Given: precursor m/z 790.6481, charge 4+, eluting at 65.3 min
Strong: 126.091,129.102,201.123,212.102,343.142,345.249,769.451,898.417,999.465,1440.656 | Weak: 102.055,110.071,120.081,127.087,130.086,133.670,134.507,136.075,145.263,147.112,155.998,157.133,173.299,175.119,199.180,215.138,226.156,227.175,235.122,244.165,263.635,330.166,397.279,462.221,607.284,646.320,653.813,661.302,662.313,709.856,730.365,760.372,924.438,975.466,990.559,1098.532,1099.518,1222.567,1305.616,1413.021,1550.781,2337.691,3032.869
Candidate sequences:
1. ALSDHHVYLEGTLLK(ac)PNMVTPGHAC(cam)TQK | 90%
Mods: acetylation on K15 and carbamidomethylation on C25 | Cleavages seen: 10 of 27 | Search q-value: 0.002 | Order not shown by the fragments: A1-H6, L9-T12, L13-K15, P16-M18, P21-H23, A24-Q27
Fragment ions:
- 102.055: E immonium
- 110.071: H immonium
- 126.091: K(ac)-17 immonium
- 129.102: y1-18
- 130.086: y1-17
- 136.075: Y immonium
- 147.112: y1
- 157.133: a2
- 199.180: int LL-28
- 201.123: int LS
- 212.102: int PN
- 215.138: int TL
- 227.175: int LL
- 244.165: a3
- 343.142: int PNM
- 397.279: int LLK(ac)
- 462.221: b8^2
- 607.284: y5
- 661.302: b6
- 662.313: b12^2
- 709.856: b13-18^2
- 760.372: b7
- 898.417: y8
- 999.465: y9
- 1098.532: y10
- 1305.616: b12-18
- 1440.656: y13

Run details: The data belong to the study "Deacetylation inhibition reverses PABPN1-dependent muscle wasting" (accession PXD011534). organism=Mus musculus. The proteins were cleaved with trypsin. Instrument of acquisition: Q Exactive.